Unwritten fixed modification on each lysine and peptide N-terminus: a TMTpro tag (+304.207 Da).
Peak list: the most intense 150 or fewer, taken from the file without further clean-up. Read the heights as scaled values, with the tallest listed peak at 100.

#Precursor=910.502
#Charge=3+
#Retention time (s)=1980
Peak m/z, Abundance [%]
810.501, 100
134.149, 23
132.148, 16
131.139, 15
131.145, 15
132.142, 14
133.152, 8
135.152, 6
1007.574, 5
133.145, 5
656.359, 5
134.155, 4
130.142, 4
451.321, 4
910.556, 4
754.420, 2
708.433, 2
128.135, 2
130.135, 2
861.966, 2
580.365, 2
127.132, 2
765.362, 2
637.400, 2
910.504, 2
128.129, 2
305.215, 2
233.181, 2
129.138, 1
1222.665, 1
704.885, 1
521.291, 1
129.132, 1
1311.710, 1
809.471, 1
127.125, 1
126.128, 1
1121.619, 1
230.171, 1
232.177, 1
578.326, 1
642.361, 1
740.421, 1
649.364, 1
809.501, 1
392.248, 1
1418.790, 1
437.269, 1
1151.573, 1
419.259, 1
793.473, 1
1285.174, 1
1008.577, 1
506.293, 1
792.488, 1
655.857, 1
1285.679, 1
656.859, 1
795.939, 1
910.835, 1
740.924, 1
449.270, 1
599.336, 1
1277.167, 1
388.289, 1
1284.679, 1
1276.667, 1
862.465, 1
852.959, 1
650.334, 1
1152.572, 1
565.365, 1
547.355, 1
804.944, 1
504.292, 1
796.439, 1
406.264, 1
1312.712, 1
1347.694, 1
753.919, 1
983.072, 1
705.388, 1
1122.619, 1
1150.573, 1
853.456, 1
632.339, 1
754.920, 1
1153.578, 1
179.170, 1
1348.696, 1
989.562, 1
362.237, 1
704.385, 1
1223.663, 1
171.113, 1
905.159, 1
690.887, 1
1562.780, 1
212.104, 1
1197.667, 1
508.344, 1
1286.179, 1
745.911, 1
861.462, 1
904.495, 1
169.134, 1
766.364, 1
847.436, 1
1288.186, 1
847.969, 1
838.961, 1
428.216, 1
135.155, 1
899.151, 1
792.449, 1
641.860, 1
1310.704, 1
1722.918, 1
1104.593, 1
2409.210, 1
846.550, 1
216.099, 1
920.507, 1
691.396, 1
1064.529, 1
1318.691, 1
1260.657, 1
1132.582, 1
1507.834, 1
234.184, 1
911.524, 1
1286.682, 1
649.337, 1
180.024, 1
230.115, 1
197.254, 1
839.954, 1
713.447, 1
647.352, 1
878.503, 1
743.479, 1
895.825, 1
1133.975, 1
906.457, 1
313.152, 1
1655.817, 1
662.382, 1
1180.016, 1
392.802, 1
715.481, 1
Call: TDEDKNPVTNPTTQEK (99%)
Mods: only the fixed ones
Backbone bonds with an ion: 13 of 15
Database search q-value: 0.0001
Source protein: Solute carrier organic anion transporter family member 1B2 (Slco1b2, Q9JJL3)
Neutral mass: 2728.484 Da
Fragment assignments:
- tag reporter, 126.128
- tag reporter, 127.125
- tag reporter, 127.132
- tag reporter, 128.129
- tag reporter, 128.135
- tag reporter, 129.132
- tag reporter, 129.138
- tag reporter, 130.135
- tag reporter, 130.142
- tag reporter, 131.139
- tag reporter, 131.145
- tag reporter, 132.142
- tag reporter, 132.148
- tag reporter, 133.145
- tag reporter, 133.152
- tag reporter, 134.149
- tag reporter, 134.155
- tag reporter, 135.152
- tag reporter, 135.155
- whole tag, 305.215
- TNP internal, 313.152
- b1, 406.264
- PTTQ internal, 428.216
- y1, 451.321
- y6^2, 504.292
- b2, 521.291
- y2, 580.365
- b5^2, 599.336
- b6-H2O^2, 647.352
- b3, 650.334
- b6^2, 656.359
- b6^2 M+1, 656.859
- DKN internal, 662.382
- b7^2, 704.885
- b7^2 M+1, 705.388
- KNPV internal, 743.479
- b8-NH3^2, 745.911
- b8^2, 754.420
- b8^2 M+1, 754.920
- b4, 765.362
- b4 M+1, 766.364
- y4-NH3, 792.449
- b9-H2O^2, 795.939
- b9-H2O^2 M+1, 796.439
- b9^2, 804.944
- y4, 809.471
- b10-H2O^2, 852.959
- b10-H2O^2 M+1, 853.456
- b10^2, 861.966
- b10^2 M+1, 862.465
- prec-H2O^3, 904.495
- prec^3, 910.504
- prec^3 M+1, 910.835
- y12^2, 983.072
- y6-H2O, 989.562
- y6, 1007.574
- y6 M+1, 1008.577
- y7-NH3, 1104.593
- y7, 1121.619
- y7 M+1, 1122.619
- b5, 1197.667
- y8, 1222.665
- y8 M+1, 1223.663
- b6, 1311.710
- b6 M+1, 1312.712
- y10, 1418.790
- b8, 1507.834
- b10, 1722.918

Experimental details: The sample derives from Mus musculus. Conditions of this sample: run type: fraction series; material: liver; fraction: 31. Peptides were produced with trypsin as the protease. Instrument = Orbitrap Exploris 480; fragmentation = HCD.